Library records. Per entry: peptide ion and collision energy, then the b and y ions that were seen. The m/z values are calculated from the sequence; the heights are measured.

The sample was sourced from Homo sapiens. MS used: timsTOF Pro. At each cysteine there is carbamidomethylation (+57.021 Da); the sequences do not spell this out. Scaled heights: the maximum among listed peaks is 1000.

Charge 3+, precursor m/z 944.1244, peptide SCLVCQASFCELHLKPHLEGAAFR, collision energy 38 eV
	mz 248.0699 abund 690 = b(2)
	mz 361.1540 abund 762 = b(3)
	mz 460.2224 abund 583 = b(4)
	mz 521.2831 abund 488 = y(5)
	mz 563.3118 abund 417 = y(10)(2+)
	mz 619.8538 abund 298 = y(11)(2+)
	mz 620.2531 abund 310 = b(5)
	mz 650.3256 abund 476 = y(6)
	mz 688.3833 abund 821 = y(12)(2+)
	mz 744.9254 abund 238 = y(13)(2+)
	mz 763.4097 abund 952 = y(7)
	mz 809.4467 abund 536 = y(14)(2+)
	mz 819.3488 abund 155 = b(7)
	mz 889.4620 abund 119 = y(15)(2+)
	mz 917.4258 abund 143 = b(15)(2+)
	mz 962.9962 abund 548 = y(16)(2+)
	mz 997.5214 abund 143 = y(9)
	mz 1006.5122 abund 393 = y(17)(2+)
	mz 1042.0308 abund 131 = y(18)(2+)
	mz 1106.0601 abund 1000 = y(19)(2+)
	mz 1186.0753 abund 786 = y(20)(2+)
	mz 1235.6095 abund 238 = y(21)(2+)
	mz 1292.1516 abund 440 = y(22)(2+)

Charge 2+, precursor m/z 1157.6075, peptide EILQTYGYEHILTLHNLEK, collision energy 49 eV
	mz 503.2824 abund 652 = y(4)
	mz 585.3243 abund 826 = b(5)
	mz 640.3413 abund 1000 = y(5)
	mz 753.4254 abund 217 = y(6)
	mz 805.4091 abund 935 = b(7)
	mz 967.5571 abund 261 = y(8)
	mz 1080.6411 abund 804 = y(9)
	mz 1217.7001 abund 957 = y(10)
	mz 1234.5739 abund 652 = b(10)
	mz 1566.8275 abund 283 = y(13)

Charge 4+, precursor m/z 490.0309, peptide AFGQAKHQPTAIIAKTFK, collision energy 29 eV
	mz 276.1343 abund 493 = b(3)
	mz 294.1812 abund 586 = y(2)
	mz 354.2262 abund 787 = y(6)(2+)
	mz 370.6956 abund 480 = b(7)(2+)
	mz 395.2289 abund 347 = y(3)
	mz 404.1928 abund 854 = b(4)
	mz 434.7249 abund 133 = b(8)(2+)
	mz 523.3239 abund 493 = y(4)
	mz 569.2936 abund 640 = b(11)(2+)
	mz 594.3610 abund 867 = y(5)
	mz 707.4451 abund 280 = y(6)
	mz 717.8962 abund 653 = b(14)(2+)
	mz 740.3839 abund 1000 = b(7)
	mz 777.4617 abund 320 = y(14)(2+)
	mz 868.4424 abund 387 = b(8)
	mz 891.5662 abund 667 = y(8)
	mz 992.6139 abund 427 = y(9)
	mz 1089.6666 abund 667 = y(10)

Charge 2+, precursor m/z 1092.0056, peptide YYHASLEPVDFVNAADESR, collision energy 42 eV
	mz 262.1510 abund 350 = y(2)
	mz 391.1936 abund 100 = y(3)
	mz 464.1928 abund 617 = b(3)
	mz 506.2205 abund 242 = y(4)
	mz 535.2300 abund 692 = b(4)
	mz 577.2576 abund 183 = y(5)
	mz 622.2620 abund 408 = b(5)
	mz 648.2947 abund 92 = y(6)
	mz 735.3461 abund 1000 = b(6)
	mz 762.3376 abund 217 = y(7)
	mz 864.3887 abund 367 = b(7)
	mz 1008.4745 abund 317 = y(9)
	mz 1060.5098 abund 383 = b(9)
	mz 1123.5015 abund 333 = y(10)
	mz 1175.5367 abund 108 = b(10)
	mz 1319.6227 abund 375 = y(12)

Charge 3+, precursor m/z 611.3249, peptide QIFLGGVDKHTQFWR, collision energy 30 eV
	mz 361.1983 abund 300 = y(2)
	mz 389.2183 abund 333 = b(3)
	mz 437.7196 abund 389 = y(6)(2+)
	mz 501.7670 abund 655 = y(7)(2+)
	mz 502.3024 abund 389 = b(4)
	mz 508.2667 abund 300 = y(3)
	mz 559.2805 abund 489 = y(8)(2+)
	mz 598.8248 abund 722 = b(11)(2+)
	mz 608.8147 abund 400 = y(9)(2+)
	mz 616.3453 abund 544 = b(6)
	mz 636.3253 abund 799 = y(4)
	mz 637.3254 abund 1000 = y(10)(2+)
	mz 665.8362 abund 988 = y(11)(2+)
	mz 722.3782 abund 755 = y(12)(2+)
	mz 737.3729 abund 433 = y(5)
	mz 795.9124 abund 855 = y(13)(2+)
	mz 830.4407 abund 233 = b(8)
	mz 852.4545 abund 255 = y(14)(2+)
	mz 874.4318 abund 622 = y(6)
	mz 1002.5268 abund 555 = y(7)
	mz 1117.5537 abund 111 = y(8)
	mz 1330.6650 abund 222 = y(11)